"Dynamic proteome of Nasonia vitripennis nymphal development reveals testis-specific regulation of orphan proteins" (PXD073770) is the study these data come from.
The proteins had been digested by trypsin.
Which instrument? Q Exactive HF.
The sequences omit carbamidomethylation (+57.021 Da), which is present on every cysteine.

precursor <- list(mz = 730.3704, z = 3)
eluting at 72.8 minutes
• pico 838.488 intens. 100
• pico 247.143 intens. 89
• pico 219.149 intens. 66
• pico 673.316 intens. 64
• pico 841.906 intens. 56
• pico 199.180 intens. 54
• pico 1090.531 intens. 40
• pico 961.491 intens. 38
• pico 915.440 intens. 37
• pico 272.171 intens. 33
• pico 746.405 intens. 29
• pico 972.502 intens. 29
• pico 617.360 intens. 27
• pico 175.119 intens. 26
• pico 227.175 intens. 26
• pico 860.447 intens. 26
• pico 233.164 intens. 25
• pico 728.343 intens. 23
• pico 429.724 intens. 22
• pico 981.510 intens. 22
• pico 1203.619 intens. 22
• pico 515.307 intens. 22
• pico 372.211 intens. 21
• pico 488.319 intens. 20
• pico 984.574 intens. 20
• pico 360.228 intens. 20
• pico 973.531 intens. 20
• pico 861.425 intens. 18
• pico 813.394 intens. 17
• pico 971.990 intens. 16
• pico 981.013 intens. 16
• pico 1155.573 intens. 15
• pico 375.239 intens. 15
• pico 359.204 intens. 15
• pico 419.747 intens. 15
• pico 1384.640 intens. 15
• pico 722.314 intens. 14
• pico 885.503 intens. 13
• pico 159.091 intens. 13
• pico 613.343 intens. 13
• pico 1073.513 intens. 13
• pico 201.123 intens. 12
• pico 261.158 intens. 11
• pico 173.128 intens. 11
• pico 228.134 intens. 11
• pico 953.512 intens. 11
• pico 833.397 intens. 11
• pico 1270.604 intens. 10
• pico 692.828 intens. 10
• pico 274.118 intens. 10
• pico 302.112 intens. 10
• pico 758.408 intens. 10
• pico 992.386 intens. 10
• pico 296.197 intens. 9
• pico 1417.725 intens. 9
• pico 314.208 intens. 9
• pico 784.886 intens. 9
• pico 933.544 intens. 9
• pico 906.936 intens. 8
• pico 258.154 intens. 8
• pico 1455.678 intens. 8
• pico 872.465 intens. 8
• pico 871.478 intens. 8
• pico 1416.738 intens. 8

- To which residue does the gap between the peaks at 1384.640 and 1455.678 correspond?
  That is a gap of 71.038, so it matches alanine (A) (residue mass 71.037).

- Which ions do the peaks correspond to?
  175.119 → y1
272.171 → y2
613.343 → y5
838.488 → y7
419.747 → y7^2
953.512 → y8
1155.573 → y10
1270.604 → y11
1384.640 → y12
692.828 → y12^2
1455.678 → y13
728.343 → y13^2
784.886 → y14^2
813.394 → y15^2
841.906 → y16^2
915.440 → y17^2
971.990 → y18^2
247.143 → b2
360.228 → b3
833.397 → y16-NH3^2
219.149 → a2
228.134 → int. NI
233.164 → int. FL-CO
261.158 → int. FL

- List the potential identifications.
  VFLFGGLANDSDDPKNNIPR
Match probability: 99%
Probably mixed in: LLSLTDKNVLETNEELSIR, charge 3, m/z 729.73; its peaks: b2 227.175, b3 314.208, y4 488.319, y5 617.360, y6 746.405, y7 860.447, b8 885.503, y8 961.491, b9 984.574, y9 1090.531, y10 1203.619, y12 1416.738